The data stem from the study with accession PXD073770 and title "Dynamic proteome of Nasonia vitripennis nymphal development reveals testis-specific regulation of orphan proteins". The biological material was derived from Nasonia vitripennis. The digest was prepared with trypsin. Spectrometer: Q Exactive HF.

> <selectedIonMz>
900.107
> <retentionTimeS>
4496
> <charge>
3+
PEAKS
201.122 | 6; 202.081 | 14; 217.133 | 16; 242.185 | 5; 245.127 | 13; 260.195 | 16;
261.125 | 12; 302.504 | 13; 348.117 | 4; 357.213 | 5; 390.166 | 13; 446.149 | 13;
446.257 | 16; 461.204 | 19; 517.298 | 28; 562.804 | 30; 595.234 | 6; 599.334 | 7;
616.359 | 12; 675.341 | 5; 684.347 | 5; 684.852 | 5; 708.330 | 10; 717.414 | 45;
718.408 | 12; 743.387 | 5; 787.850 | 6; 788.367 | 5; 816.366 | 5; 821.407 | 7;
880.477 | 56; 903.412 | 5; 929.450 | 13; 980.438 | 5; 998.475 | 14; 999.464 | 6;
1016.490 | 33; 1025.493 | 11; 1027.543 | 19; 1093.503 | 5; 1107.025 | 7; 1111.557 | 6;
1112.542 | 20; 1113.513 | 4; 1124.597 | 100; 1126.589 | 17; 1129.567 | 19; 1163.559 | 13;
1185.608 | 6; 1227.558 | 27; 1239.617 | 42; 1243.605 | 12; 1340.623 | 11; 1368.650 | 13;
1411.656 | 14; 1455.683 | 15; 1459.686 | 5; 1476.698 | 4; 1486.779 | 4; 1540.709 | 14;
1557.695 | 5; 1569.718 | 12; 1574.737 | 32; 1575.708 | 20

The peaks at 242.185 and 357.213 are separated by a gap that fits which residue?
The step is 115.028; aspartate (D) has residue mass 115.027 and matches it.

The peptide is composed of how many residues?
Residue count: 25.

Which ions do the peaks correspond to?
260.195 is y(2); 446.257 is y(4); 517.298 is y(5); 616.359 is y(6); 717.414 is y(7); 880.477 is y(8); 1027.543 is y(9); 1124.597 is y(10); 562.804 is y(10)^2; 1239.617 is y(11); 1368.650 is y(12); 1455.683 is y(13); 1569.718 is y(14); 242.185 is b(2); 357.213 is b(3); 599.334 is b(5); 743.387 is b(7); 929.450 is b(9); 1016.490 is b(10); 1129.567 is b(11); 1243.605 is b(12); 1459.686 is b(14); 1574.737 is b(15); 787.850 is b(15)^2; 998.475 is b(10)-H2O; 999.464 is b(10)-NH3; 1111.557 is b(11)-H2O; 1112.542 is b(11)-NH3; 1557.695 is b(15)-NH3; 201.122 is internal SI; 202.081 is internal NS; 217.133 is internal PF-CO; 245.127 is internal PF; 446.149 is internal NSED

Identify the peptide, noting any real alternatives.
IKDLESGGESINSEDPFYTVAGEIK
Match confidence: 99%
Also possible: nothing close